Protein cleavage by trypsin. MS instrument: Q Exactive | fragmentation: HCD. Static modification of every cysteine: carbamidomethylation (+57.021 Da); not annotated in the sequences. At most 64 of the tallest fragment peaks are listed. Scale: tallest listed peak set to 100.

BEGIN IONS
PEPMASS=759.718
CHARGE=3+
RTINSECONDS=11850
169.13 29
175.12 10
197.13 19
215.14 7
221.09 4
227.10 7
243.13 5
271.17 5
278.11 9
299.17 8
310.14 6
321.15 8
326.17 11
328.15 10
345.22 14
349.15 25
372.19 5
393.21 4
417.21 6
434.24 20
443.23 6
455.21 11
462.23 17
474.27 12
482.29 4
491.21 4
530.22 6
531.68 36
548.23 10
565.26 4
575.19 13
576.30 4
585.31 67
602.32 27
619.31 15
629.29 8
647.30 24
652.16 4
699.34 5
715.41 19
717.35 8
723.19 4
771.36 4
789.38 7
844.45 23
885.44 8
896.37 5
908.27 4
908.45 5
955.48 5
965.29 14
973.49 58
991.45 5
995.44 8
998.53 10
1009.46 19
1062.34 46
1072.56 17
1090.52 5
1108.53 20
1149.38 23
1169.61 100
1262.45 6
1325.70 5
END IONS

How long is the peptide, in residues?
21 amino acid residues.

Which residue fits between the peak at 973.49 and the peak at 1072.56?
The match is valine (V): gap 99.07, residue mass 99.07.

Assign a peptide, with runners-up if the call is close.
YGGAIPETYGVPVEEIQEGIR - 0.99

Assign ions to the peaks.
169.13 internal VP-CO; 175.12 y1; 197.13 internal VP; 215.14 internal EI-CO; 221.09 b2; 227.10 internal PE; 243.13 internal EI; 271.17 y2-NH3; 278.11 b3; 299.17 internal GGAI; 310.14 internal PET-H2O; 321.15 a4; 326.17 internal PVE; 328.15 internal PET; 345.22 y3; 349.15 b4; 417.21 internal YGVP; 434.24 a5; 455.21 internal PVEE; 462.23 b5; 474.27 y4; 491.21 internal PETY; 548.23 internal PETYG; 576.30 y10-H2O^2; 585.31 y10^2; 602.32 y5; 647.30 internal PETYGV; 715.41 y6; 771.36 b8-H2O; 789.38 b8; 844.45 y7; 908.45 y16^2; 955.48 y8-H2O; 973.49 y8; 991.45 b10-H2O; 1009.46 b10; 1072.56 y9; 1090.52 b11-H2O; 1108.53 b11; 1169.61 y10; 1325.70 y12

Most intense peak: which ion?
The ion y10 gives the peak at m/z 1169.61; it corresponds to the last 10 residues (PVEEIQEGIR), charge 1+.

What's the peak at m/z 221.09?
m/z 221.09 is identified as b2, representing the first 2 residues (YG), charge 1+.

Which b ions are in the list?
b2, b3, b4, b5, b8, b10 and b11.

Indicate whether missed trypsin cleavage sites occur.
Count: 0.